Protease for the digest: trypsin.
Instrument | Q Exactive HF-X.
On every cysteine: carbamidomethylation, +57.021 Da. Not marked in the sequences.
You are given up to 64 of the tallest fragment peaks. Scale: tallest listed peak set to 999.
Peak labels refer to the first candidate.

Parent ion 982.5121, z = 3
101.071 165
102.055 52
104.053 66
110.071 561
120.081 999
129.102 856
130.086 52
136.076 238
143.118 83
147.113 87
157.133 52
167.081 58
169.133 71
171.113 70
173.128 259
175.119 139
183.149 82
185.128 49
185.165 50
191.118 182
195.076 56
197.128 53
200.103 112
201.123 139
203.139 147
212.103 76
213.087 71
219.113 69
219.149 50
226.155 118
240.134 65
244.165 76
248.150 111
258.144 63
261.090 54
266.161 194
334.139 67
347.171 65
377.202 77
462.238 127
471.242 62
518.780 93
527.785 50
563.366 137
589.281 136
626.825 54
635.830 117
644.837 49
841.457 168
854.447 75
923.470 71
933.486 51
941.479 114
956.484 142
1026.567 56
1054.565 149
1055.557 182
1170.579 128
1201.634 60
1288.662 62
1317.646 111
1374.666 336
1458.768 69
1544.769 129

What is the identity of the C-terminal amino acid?
R = arginine.

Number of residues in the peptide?
Peptide length = 25 residues.

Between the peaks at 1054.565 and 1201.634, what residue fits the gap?
They sit 147.069 apart, and that matches phenylalanine (F) (residue mass 147.068).

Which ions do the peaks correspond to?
{"175.119": "y1", "563.366": "y4", "841.457": "y6", "956.484": "y7", "1055.557": "y8", "1170.579": "y9", "1317.646": "y10", "1374.666": "y11", "1544.769": "y13", "854.447": "b7", "941.479": "b8", "471.242": "b8^2", "1054.565": "b9", "527.785": "b9^2", "1201.634": "b10", "1288.662": "b11", "644.837": "b11^2", "1458.768": "b13", "923.470": "b8-H2O", "462.238": "b8-H2O^2", "518.780": "b9-H2O^2", "635.830": "b11-H2O^2", "101.071": "a1", "1026.567": "a9", "143.118": "LG-CO internal", "171.113": "LG internal", "173.128": "IS-CO internal", "201.123": "IS internal", "240.134": "SLG-H2O internal", "258.144": "SLG internal", "120.081": "F immonium", "136.076": "Y immonium"}

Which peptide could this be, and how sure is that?
QNIRDNISLFSLGIGFDVDYDFLKR [firm, 99%]

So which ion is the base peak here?
m/z 120.081 corresponds to F immonium, i.e. the immonium ion of phenylalanine.

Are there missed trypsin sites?
2 found, after R4 and K24.